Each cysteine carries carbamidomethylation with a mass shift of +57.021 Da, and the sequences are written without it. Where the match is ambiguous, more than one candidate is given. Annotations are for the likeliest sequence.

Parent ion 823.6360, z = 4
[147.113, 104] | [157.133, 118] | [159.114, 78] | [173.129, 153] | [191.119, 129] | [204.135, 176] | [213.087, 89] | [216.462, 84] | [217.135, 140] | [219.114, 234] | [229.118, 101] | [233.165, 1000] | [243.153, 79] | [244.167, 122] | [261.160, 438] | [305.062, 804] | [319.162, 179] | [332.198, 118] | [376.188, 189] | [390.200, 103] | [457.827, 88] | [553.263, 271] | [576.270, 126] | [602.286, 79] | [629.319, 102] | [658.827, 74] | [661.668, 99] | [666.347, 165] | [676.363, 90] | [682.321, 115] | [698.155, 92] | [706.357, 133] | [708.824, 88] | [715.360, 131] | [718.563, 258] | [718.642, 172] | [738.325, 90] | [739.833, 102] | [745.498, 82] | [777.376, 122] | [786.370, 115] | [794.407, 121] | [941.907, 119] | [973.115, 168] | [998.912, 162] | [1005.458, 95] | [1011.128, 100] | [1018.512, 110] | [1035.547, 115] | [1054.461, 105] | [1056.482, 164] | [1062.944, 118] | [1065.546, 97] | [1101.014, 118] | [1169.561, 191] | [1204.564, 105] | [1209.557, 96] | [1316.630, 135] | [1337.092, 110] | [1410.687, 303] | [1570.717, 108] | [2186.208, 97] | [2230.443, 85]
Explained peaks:
  147.113 y1
  204.135 y2
  233.165 a2
  243.153 b2-H2O
  261.160 b2
  319.162 y3
  376.188 b3
  390.200 y4
  553.263 y5
  602.286 int PFEID
  666.347 y6
  777.376 y7-NH3
  794.407 y7
  1011.128 y25+++
  1035.547 y9
  1410.687 y12
  1570.717 y13
Match: FLDPFEIDDHQQVHCPYDQLQIYAN(+0.98)GK [90%]
Modified residues: deamidation on N25; Molecular formula: C148H211N37O47S; Error: +5.2 ppm; Explained intensity: 37%; Bonds covered: 12 of 26; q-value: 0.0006

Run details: The sample under study is from Mus musculus. Sample conditions: material: cerebrospinal fluid. The protein sample was treated with trypsin for digestion. Fragment spectra were generated by HCD and measured on Q Exactive HF.